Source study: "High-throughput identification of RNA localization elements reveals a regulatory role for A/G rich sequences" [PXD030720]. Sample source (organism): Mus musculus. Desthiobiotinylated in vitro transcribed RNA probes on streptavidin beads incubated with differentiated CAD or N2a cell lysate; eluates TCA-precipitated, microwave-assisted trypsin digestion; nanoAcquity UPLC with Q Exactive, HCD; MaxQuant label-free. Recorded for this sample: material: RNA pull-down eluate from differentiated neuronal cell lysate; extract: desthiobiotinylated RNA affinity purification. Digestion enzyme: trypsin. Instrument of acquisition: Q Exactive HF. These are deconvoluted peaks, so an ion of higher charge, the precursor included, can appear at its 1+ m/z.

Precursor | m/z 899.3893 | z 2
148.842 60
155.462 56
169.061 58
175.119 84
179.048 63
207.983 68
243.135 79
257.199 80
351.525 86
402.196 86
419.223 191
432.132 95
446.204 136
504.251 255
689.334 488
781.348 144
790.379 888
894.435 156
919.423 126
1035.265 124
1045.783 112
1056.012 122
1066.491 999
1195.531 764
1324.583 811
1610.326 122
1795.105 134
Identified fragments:
m/z 175.119: y1
m/z 243.135: internal-IE
m/z 504.251: y5
m/z 689.334: y7
m/z 790.379: y8
m/z 919.423: y9
m/z 1066.491: y10
m/z 1195.531: y11
m/z 1324.583: y12
Candidate: GMDGIEEFETGQGGSQR
Match confidence: near certain
PTMs: none | Formula: C72H112N22O30S | Monoisotopic mass: 1796.7635 Da | Precursor mass error: +0.3 ppm | Cleavages seen: 8 of 16 | Protein match: Condensin complex subunit 1 (Ncapd2, Q8K2Z4) | Location: 1286-1302